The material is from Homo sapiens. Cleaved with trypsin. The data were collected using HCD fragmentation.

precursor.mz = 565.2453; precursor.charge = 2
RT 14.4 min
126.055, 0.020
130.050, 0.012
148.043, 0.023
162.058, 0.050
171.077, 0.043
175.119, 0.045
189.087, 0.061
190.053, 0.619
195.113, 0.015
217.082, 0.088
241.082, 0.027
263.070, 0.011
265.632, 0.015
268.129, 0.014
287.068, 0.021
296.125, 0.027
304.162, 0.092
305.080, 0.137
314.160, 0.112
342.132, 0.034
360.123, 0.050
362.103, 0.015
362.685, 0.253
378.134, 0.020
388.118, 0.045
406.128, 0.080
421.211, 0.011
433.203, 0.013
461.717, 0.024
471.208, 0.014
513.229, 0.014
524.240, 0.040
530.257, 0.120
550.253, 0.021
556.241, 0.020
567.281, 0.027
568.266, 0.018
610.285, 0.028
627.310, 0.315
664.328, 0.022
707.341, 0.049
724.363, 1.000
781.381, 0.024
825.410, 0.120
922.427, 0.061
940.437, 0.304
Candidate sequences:
1. [+42.0106]-M[+15.9949]DTPPPEER	very strong, 99%
PTMs: acetylation on the N-terminus and oxidation on M1; Chemical formula: C46H72N12O19S; Monoisotopic mass: 1128.4757 Da; Explained intensity: 91%; Protein match: Coiled-coil domain-containing protein 89 (CCDC89, Q8N998); Neutral mass: 1128.476 Da
Peak labels: 162.058: a1, 175.119: y1, 189.087: internal DT-CO, 190.053: b1, 195.113: internal PP, 217.082: internal DT, 241.082: b2-CH4SO, 265.632: y4^2, 287.068: b2-H2O, 304.162: y2, 305.080: b2, 314.160: y5^2, 342.132: b3-CH4SO, 362.685: y6^2, 378.134: a3, 388.118: b3-H2O, 406.128: b3, 421.211: internal PPPE, 433.203: y3, 461.717: y8-H2O^2, 513.229: y4-NH3, 530.257: y4, 550.253: internal PPPEE, 556.241: precursor-H2O^2, 610.285: y5-NH3, 627.310: y5, 707.341: y6-NH3, 724.363: y6, 825.410: y7, 922.427: y8-H2O, 940.437: y8